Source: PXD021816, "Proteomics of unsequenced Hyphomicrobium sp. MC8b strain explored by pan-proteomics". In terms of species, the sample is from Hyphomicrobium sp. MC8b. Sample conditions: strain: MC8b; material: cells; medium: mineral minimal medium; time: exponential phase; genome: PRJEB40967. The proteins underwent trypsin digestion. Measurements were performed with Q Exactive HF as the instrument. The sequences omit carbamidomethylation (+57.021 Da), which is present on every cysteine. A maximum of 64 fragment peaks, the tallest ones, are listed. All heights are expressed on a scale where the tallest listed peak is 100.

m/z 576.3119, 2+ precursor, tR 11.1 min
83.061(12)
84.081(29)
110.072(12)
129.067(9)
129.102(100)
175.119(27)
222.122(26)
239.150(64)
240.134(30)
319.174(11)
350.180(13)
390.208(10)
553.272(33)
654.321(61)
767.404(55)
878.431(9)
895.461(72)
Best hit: QKQLTYAGSR
ID confidence: 0.99
Other possibilities: none in contention
Monoisotopic mass: 1150.6095 Da; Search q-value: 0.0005; Neutral mass: 1150.609 Da; Residues the ladder does not order: Q1-K2, G8-S9
Ion assignments: 895.461 is y(8) | 239.150 is b(2)-H2O | 654.321 is y(6) | 767.404 is y(7) | 553.272 is y(5) | 240.134 is b(2)-NH3 | 84.081 is immonium K-NH3 | 175.119 is y(1) | 319.174 is y(3) | 390.208 is y(4) | 878.431 is y(8)-NH3 | 129.067 is int. AG